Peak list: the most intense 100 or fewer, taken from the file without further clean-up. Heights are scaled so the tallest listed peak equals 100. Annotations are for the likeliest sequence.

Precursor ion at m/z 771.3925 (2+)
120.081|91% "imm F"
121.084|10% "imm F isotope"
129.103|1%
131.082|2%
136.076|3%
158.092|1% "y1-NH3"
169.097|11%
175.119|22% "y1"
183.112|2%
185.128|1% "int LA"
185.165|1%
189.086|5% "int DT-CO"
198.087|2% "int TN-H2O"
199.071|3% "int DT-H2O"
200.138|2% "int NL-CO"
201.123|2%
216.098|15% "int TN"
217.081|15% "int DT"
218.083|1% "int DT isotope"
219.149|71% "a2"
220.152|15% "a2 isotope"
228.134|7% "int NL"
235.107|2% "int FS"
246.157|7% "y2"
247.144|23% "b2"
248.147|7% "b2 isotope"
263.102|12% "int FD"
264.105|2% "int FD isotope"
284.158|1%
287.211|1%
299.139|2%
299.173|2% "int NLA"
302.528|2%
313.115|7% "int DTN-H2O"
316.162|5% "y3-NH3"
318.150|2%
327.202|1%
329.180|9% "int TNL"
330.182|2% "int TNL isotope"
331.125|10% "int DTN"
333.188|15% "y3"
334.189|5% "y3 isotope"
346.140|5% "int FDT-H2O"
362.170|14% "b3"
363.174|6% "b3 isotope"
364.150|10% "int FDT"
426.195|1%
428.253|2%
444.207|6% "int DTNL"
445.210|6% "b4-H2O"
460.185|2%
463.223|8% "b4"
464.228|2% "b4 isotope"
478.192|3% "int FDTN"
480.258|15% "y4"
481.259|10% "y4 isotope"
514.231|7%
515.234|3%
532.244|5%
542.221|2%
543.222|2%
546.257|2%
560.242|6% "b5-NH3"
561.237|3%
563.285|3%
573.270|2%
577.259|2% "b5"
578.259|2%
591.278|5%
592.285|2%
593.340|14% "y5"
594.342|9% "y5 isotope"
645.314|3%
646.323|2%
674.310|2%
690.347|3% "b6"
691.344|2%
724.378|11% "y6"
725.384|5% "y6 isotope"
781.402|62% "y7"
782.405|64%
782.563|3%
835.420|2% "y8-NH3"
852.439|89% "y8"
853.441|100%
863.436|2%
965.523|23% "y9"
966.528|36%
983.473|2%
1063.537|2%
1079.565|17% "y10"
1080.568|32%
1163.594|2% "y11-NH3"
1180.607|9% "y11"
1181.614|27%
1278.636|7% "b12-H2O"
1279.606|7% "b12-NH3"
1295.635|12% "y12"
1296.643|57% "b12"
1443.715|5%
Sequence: VFDTNLAGMLFSAR
Est. probability: 99%
Elemental formula: C69H108N18O20S
Explained intensity: 69%
Bonds covered: 12 of 13

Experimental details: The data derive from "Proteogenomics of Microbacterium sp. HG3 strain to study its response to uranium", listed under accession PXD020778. Derived from Microbacterium sp. Conditions of this sample: strain: HG3. Proteins were proteolysed with trypsin. Which instrument? Q Exactive HF.